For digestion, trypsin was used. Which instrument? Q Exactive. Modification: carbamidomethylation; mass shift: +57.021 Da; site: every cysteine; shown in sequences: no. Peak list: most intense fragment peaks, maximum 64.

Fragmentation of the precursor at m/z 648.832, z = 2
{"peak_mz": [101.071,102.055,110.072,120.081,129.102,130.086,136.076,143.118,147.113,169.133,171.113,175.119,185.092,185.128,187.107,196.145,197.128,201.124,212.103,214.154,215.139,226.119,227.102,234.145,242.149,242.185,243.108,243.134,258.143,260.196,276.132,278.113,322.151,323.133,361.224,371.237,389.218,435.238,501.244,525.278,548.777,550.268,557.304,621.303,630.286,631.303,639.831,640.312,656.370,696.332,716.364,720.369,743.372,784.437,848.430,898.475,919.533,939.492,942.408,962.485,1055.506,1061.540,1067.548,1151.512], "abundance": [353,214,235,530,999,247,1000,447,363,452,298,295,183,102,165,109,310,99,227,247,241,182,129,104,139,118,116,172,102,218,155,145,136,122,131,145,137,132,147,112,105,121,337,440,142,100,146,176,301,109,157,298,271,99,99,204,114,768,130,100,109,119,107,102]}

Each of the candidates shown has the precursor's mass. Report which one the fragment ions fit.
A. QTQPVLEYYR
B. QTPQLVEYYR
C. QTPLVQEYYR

Pick A, QTQPVLEYYR. The number of matched b and y ions is 6 for A, 4 for B and 4 for C.

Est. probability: 95%
Fragment ions: 101.071 -> a1; 102.055 -> imm E; 136.076 -> imm Y; 175.119 -> y1; 212.103 -> b2-H2O; 501.244 -> y3; 525.278 -> y8-H2O^2; 630.286 -> y4; 639.831 -> precursor-H2O^2; 743.372 -> y5; 939.492 -> y7; 1067.548 -> y8